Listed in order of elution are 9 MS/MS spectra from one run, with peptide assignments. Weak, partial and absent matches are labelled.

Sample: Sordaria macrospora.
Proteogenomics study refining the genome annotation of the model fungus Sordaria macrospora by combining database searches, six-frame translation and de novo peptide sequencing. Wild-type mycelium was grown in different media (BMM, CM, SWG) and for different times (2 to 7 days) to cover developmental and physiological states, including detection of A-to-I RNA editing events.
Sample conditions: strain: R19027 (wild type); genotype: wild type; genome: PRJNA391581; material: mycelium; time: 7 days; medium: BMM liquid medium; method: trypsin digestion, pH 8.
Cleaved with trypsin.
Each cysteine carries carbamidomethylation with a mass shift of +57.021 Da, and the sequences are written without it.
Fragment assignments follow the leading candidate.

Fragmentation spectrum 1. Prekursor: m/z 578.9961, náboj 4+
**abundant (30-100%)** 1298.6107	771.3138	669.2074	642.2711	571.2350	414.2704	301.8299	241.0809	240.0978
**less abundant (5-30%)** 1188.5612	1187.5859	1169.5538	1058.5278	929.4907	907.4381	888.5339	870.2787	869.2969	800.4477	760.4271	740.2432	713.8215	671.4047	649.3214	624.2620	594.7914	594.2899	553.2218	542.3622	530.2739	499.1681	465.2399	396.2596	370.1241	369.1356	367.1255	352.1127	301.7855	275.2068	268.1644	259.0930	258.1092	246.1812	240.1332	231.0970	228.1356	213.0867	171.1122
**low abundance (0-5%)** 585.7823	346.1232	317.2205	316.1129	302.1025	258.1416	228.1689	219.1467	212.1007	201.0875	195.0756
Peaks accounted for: 171.1122: internal AV, 201.0875: internal AE, 228.1689: y2-H2O, 231.0970: internal EE-CO, 240.0978: internal EQ-H2O, 240.1332: b2-H2O, 241.0809: internal EE-H2O, 246.1812: y2, 258.1092: internal EQ, 258.1416: b2, 259.0930: internal EE, 268.1644: internal PAV, 316.1129: internal DAE, 317.2205: y3, 396.2596: y4-H2O, 414.2704: y4, 542.3622: y5, 571.2350: b5-H3PO4, 585.7823: y10-NH3^2, 594.2899: y10^2, 642.2711: b6-H3PO4, 649.3214: y11-H2O^2, 669.2074: b5, 671.4047: y6, 740.2432: b6, 771.3138: b7-H3PO4, 800.4477: y7, 869.2969: b7, 929.4907: y8, 1058.5278: y9, 1169.5538: y10-H2O, 1187.5859: y10, 1298.6107: y11-NH3
Candidate peptides:
1. KEES[+79.9663]DAEEQEEEEEKPAVK, good
Molecular formula: C91H146N23O45P
Taxon: Sordaria macrospora

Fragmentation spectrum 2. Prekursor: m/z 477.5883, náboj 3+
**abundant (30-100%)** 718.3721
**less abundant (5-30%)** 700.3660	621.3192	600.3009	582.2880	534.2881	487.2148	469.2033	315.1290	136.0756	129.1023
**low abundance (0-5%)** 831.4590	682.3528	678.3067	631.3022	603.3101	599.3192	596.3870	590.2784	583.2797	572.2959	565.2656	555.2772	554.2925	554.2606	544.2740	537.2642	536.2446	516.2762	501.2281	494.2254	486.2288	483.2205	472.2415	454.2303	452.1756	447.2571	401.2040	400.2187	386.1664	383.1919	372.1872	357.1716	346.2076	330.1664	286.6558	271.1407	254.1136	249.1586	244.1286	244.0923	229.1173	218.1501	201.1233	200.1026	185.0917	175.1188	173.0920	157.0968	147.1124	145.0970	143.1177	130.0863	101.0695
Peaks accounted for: 101.0695: imm. Q, 129.1023: y1-H2O, 130.0863: y1-NH3, 145.0970: y3^2, 147.1124: y1, 157.0968: internal PS-CO, 173.0920: b2, 185.0917: internal PS, 200.1026: internal AQ, 201.1233: y2-NH3, 218.1501: y2, 229.1173: internal N[+0.9840]I, 244.0923: internal QN[+0.9840], 244.1286: b3, 271.1407: internal AAQ, 315.1290: internal AQN[+0.9840], 346.2076: y4, 372.1872: b4, 386.1664: internal AAQN[+0.9840], 447.2571: y5, 469.2033: b5-H2O, 487.2148: b5, 501.2281: internal PSSTGA, 516.2762: y6-H2O, 534.2881: y6, 582.2880: b6-H2O, 600.3009: b6, 603.3101: y7-H2O, 621.3192: y7, 700.3660: y8-H2O, 718.3721: y8, 831.4590: y9
Candidate peptides:
1. TAAQN[+0.9840]IIPSSTGAAK, good
Molecular formula: C60H103N17O23
Taxon: Sordaria macrospora

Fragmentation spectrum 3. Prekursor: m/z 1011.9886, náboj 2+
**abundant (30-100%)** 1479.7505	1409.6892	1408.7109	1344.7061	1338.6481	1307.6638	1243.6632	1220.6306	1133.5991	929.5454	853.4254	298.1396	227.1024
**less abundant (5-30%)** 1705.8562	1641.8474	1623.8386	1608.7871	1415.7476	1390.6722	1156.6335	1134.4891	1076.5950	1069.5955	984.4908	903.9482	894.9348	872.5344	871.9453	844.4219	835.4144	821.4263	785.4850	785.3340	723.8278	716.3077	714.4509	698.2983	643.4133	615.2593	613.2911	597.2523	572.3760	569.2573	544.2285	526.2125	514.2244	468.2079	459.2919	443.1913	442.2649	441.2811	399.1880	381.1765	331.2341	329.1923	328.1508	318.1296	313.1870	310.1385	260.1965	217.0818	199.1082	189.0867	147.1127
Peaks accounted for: 147.1127: y1, 189.0867: a2, 199.1082: internal TP, 217.0818: b2, 227.1024: internal PE, 260.1965: y2, 298.1396: internal PEA, 310.1385: internal ETP-H2O, 313.1870: internal ALQ, 318.1296: b3, 328.1508: internal ETP, 331.2341: y3, 399.1880: internal TPEA, 441.2811: y4-H2O, 442.2649: y4-NH3, 459.2919: y4, 526.2125: b5-H2O, 544.2285: b5, 572.3760: y5, 597.2523: b6-H2O, 615.2593: b6, 643.4133: y6, 698.2983: b7-H2O, 714.4509: y7, 716.3077: b7, 785.3340: b8-H2O, 785.4850: y8, 821.4263: y18-CH4SO^2, 844.4219: y18-H2O^2, 853.4254: y18^2, 871.9453: y19-CH4SO^2, 903.9482: y19^2, 929.5454: y10, 1069.5955: y12-CH4SO, 1133.5991: y12, 1156.6335: y13-CH4SO, 1220.6306: y13, 1243.6632: y14-CH4SO, 1307.6638: y14, 1344.7061: y15-CH4SO, 1408.7109: y15, 1415.7476: y16-CH4SO, 1479.7505: y16, 1608.7871: y17, 1641.8474: y18-CH4SO, 1705.8562: y18
Candidate peptides:
1. SETPEATSSGM[+15.9949]GSAAALQALK, firm
Molecular formula: C82H139N23O34S
Taxon: Sordaria macrospora
Specificity: one end was not made by the enzyme

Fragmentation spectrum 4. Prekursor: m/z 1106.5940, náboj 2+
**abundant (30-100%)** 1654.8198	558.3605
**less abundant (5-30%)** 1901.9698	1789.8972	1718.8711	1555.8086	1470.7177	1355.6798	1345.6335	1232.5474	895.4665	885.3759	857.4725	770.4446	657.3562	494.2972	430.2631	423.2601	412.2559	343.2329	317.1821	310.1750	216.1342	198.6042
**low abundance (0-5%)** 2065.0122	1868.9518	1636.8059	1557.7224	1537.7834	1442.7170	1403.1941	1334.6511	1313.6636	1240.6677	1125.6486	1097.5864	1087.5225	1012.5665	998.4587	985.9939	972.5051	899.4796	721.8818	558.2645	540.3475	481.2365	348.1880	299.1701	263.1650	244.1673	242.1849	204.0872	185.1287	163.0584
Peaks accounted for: 185.1287: internal AL, 216.1342: internal SK, 242.1849: b2, 299.1701: internal TSK-H2O, 310.1750: y2, 317.1821: internal TSK, 343.2329: b3, 348.1880: internal IYA, 412.2559: b4-H2O, 423.2601: y3, 430.2631: b4, 494.2972: y4, 540.3475: b5-H2O, 558.3605: b5, 657.3562: y5, 721.8818: b13^2, 770.4446: y6, 857.4725: b8, 895.4665: b16^2, 899.4796: y7, 972.5051: b9, 985.9939: y17^2, 1012.5665: y8, 1087.5225: b10, 1097.5864: parent-H2O^2, 1125.6486: y9, 1240.6677: y10, 1442.7170: b13, 1470.7177: y12, 1537.7834: b14-H2O, 1555.8086: b14, 1636.8059: y14-H2O, 1654.8198: y14, 1718.8711: b15, 1789.8972: b16
Candidate peptides:
1. KLTSKPSN[+0.9840]DDLLEIYALYK, firm
Molecular formula: C101H162N22O33
Taxon: Sordaria macrospora

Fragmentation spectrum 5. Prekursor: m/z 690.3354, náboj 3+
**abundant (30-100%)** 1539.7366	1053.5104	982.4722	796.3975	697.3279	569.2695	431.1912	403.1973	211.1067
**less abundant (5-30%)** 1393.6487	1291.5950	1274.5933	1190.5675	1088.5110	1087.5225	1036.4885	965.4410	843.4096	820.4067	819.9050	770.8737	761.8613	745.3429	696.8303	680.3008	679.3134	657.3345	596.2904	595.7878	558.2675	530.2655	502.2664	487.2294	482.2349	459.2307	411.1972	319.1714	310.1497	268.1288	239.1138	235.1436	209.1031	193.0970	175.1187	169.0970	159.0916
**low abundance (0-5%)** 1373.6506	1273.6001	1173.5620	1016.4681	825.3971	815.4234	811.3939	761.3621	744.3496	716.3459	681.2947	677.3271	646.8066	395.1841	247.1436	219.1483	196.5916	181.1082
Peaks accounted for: 159.0916: imm. W, 175.1187: y1, 181.1082: internal HA-CO, 193.0970: b2-H2O, 209.1031: internal HA, 211.1067: b2, 219.1483: internal VF-CO, 239.1138: internal TH, 247.1436: internal VF, 268.1288: b3, 310.1497: internal THA, 319.1714: y3, 395.1841: internal HAW, 403.1973: a4, 411.1972: internal TTHA, 431.1912: b4, 482.2349: y4, 487.2294: internal FTTH, 502.2664: a5, 530.2655: b5, 569.2695: y5, 595.7878: y10^2, 677.3271: b6, 679.3134: y6-H2O, 680.3008: y6-NH3, 696.8303: y12^2, 697.3279: y6, 761.8613: y13-NH3^2, 796.3975: y7, 811.3939: y14-NH3^2, 819.9050: y14^2, 965.4410: y8-NH3, 982.4722: y8, 1036.4885: y9-NH3, 1053.5104: y9, 1087.5225: b10, 1190.5675: y10, 1273.6001: b11, 1274.5933: y11-NH3, 1539.7366: y13
Candidate peptides:
1. LN[-17.0265]GYVFTTHAWVQSYGSR, fair

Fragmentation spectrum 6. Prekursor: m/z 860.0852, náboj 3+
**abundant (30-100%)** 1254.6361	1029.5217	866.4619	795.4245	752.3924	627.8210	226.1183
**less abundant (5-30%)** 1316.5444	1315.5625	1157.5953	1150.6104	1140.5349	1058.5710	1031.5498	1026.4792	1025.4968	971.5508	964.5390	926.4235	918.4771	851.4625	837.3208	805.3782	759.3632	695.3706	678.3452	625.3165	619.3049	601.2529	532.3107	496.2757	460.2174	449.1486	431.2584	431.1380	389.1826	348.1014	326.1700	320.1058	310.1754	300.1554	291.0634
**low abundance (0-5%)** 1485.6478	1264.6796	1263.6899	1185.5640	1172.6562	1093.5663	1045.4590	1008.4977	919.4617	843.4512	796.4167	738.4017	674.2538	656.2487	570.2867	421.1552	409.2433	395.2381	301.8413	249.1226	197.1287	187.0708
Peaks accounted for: none made
Candidate peptides: unidentified

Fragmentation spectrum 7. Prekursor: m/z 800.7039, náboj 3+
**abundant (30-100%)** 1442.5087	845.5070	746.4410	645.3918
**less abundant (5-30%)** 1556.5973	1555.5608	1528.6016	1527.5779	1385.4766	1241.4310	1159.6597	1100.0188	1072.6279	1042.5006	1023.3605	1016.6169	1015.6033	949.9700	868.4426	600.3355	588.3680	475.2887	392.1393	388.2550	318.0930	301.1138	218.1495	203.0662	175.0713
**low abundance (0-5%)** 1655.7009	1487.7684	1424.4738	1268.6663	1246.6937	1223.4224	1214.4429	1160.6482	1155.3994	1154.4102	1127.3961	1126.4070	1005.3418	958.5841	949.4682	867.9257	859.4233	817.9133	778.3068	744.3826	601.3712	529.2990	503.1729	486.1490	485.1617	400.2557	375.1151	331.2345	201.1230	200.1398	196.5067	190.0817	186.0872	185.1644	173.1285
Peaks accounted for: none made
Candidate peptides: none found

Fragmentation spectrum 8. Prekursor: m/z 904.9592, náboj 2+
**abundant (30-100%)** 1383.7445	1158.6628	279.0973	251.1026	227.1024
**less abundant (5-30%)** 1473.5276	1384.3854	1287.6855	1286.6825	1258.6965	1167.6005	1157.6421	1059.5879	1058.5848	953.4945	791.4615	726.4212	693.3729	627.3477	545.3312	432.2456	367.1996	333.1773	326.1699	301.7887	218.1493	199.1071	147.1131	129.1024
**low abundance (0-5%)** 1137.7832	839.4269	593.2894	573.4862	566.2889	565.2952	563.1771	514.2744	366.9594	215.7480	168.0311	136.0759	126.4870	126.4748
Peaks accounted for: 129.1024: y1-H2O, 136.0759: imm. Y, 147.1131: y1, 199.1071: internal PE-CO, 218.1493: y2, 227.1024: internal PE, 251.1026: a2, 279.0973: b2, 326.1699: internal PEV, 333.1773: y3, 367.1996: internal VN[-17.0265]GI, 432.2456: y4, 545.3312: y5, 593.2894: internal PEVN[-17.0265]GI, 791.4615: y7, 1058.5848: y10, 1059.5879: y10 13C, 1157.6421: y11, 1286.6825: y12, 1287.6855: y12 13C, 1383.7445: y13
Candidate peptides:
1. DYFPEVN[-17.0265]GIVFLVDAK, fair

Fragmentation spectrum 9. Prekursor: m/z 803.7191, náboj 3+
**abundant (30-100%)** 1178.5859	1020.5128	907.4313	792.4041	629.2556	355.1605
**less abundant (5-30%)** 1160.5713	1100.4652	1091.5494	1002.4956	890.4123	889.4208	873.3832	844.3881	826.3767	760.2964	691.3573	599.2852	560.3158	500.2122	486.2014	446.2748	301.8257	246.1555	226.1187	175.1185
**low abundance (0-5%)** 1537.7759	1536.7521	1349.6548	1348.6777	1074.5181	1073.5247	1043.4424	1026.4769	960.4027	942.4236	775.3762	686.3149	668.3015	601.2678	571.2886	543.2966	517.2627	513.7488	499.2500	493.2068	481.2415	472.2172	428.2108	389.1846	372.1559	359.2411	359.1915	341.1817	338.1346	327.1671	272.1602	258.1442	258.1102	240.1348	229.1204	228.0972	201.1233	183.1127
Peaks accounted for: 175.1185: y1, 183.1127: internal IS-H2O, 201.1233: internal IS, 226.1187: internal PQ, 229.1204: internal ID, 240.1348: internal GIS-H2O, 246.1555: y2, 258.1102: internal QE, 258.1442: internal GIS, 272.1602: internal TGI, 355.1605: internal PQE, 359.1915: internal ISTG, 359.2411: y3, 372.1559: b3, 389.1846: internal YPQ, 446.2748: y4, 472.2172: a4, 486.2014: internal PQEM, 500.2122: b4, 543.2966: y5-NH3, 560.3158: y5, 599.2852: internal PQEMI, 629.2556: b5, 686.3149: internal PQEMIS, 691.3573: y6, 760.2964: b6, 775.3762: y7-NH3, 792.4041: y7, 873.3832: b7, 889.4208: y8-H2O, 890.4123: y8-NH3, 907.4313: y8, 960.4027: b8, 1002.4956: y9-H2O, 1020.5128: y9, 1043.4424: b9-H2O, 1073.5247: y10-H2O, 1074.5181: y10-NH3, 1091.5494: y10, 1100.4652: b10-H2O, 1160.5713: y11-H2O, 1178.5859: y11, 1348.6777: y13, 1536.7521: y15
Candidate peptides:
1. [-18.0106]-EYPQEMISTGISAIDTMNSIAR, fair